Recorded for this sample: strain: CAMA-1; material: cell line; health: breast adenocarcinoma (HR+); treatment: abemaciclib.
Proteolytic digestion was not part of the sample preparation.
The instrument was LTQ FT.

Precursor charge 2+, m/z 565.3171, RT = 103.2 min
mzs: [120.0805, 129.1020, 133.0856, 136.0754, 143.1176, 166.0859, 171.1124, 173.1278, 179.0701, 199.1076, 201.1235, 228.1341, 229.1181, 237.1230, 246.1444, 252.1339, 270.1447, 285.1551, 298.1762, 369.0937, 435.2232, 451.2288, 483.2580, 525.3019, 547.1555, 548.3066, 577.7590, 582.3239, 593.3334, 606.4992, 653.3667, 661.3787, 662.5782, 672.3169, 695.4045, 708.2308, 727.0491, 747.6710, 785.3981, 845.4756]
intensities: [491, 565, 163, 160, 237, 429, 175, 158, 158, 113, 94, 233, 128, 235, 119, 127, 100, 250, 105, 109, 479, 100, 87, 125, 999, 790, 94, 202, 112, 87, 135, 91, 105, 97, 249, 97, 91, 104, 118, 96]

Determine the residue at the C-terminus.
F, phenylalanine.

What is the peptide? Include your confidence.
AVNPSILPTAF [high, 99%]

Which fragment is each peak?
| m/z | ion |
|---|---|
| 548.3066 | y5 |
| 120.0805 | F immonium |
| 435.2232 | y4 |
| 166.0859 | y1 |
| 285.1551 | b3 |
| 695.4045 | b7 |
| 143.1176 | a2 |
| 237.1230 | y2 |
| 582.3239 | b6 |
| 171.1124 | b2 |
| 173.1278 | int. SI-CO |
| 252.1339 | int. PTA-H2O |
| 199.1076 | int. PT |
| 298.1762 | int. PSI |
| 270.1447 | int. PTA |
| 451.2288 | b5-H2O |
| 845.4756 | y8 |
| 201.1235 | int. SI |

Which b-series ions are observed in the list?
b2, b3, b6 and b7.